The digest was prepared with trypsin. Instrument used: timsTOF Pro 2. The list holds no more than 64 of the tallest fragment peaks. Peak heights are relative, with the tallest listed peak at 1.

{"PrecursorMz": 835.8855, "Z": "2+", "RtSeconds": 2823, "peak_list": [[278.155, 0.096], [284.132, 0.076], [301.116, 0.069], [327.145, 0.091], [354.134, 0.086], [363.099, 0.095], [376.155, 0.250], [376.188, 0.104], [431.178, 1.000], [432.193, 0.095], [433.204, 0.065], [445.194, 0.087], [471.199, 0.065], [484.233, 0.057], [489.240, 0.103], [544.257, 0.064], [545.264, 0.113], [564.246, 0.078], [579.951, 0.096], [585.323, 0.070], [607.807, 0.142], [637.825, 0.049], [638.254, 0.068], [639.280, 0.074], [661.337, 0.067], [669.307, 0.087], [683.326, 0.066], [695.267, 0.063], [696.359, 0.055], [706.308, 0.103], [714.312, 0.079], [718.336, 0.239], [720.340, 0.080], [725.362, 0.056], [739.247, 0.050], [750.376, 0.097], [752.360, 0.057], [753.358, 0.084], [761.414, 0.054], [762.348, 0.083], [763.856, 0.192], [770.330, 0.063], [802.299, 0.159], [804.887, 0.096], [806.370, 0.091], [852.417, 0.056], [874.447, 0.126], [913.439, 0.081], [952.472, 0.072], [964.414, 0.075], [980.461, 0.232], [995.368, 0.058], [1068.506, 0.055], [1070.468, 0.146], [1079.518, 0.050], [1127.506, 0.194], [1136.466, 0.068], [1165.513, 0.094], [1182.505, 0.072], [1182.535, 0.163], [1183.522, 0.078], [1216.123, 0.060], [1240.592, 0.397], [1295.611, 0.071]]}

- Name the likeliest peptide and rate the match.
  {"LM(ox)DIDSEHLGIPDAE": "99%"}

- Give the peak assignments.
  y4 = 431.18 | y5 = 544.26 | y9 = 980.46 | y11 = 1182.54 | y12 = 1295.61 | b3 = 376.16 | b4 = 489.24 | b9 = 1070.47 | b10 = 1127.51 | b10^2+ = 564.25 | b11 = 1240.59 | b14^2+ = 762.35 | y7-H2O = 696.36 | y14-H2O^2+ = 770.33 | b14-H2O^2+ = 753.36 | internal IDSE = 445.19